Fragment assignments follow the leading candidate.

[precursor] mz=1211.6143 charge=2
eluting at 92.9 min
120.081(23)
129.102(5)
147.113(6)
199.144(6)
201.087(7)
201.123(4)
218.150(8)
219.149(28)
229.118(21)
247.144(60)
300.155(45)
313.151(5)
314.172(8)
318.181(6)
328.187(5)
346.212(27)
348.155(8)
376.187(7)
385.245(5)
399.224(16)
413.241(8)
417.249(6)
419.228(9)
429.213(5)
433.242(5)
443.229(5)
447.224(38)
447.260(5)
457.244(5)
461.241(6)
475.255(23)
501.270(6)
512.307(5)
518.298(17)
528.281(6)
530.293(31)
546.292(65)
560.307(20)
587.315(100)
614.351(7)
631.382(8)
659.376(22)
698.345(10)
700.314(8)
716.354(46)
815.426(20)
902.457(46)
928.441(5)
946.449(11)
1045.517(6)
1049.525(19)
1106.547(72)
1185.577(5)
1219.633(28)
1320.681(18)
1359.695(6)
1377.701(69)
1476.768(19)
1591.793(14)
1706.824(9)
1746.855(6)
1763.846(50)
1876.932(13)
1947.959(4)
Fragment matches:
587.315: y6
1106.547: y11
1377.701: y14
546.292: b5
247.144: b2
1763.846: y18
716.354: y7
902.457: y9
300.155: VEA internal
530.293: y5
219.149: a2
1219.633: y12
346.212: b3
120.081: imm F
475.255: b4
659.376: b6
229.118: VE internal
815.426: y8
1476.768: y15
1049.525: y10
1320.681: y13
518.298: a5
399.224: VVEA internal
1591.793: y16
1876.932: y19
946.449: b9
698.345: y7-H2O
1706.824: y17
419.228: TLGF internal
413.241: VEAI internal
631.382: a6
218.150: y2
314.172: EAI internal
201.087: EA internal
318.181: LGF internal
1359.695: y14-H2O
1045.517: b10
199.144: VV internal
147.113: y1
528.281: b5-H2O
129.102: y1-H2O
328.187: VVE internal
447.260: a4
1185.577: b12-H2O
457.244: b4-H2O
433.242: y4
313.151: PSQ internal
928.441: b9-H2O
201.123: y2-NH3
1947.959: y20
Candidate: FVVEAIGDDVGTLGFSVEGPSQAK [99%]
Modified residues: none; Formula: C108H168N26O37; Cleavages seen: 21 of 23; Source protein: Filamin-A (FLNA, P21333); Position in protein: 597-620; Species: Homo sapiens; Order not fixed by the main ion series: F1-V2, S21-Q22

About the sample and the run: The biological source of the sample is Homo sapiens. Conditions of this sample: material: bladder tissue; method: LC-MS/MS, Q Exactive HF. The spectra were recorded with HCD fragmentation.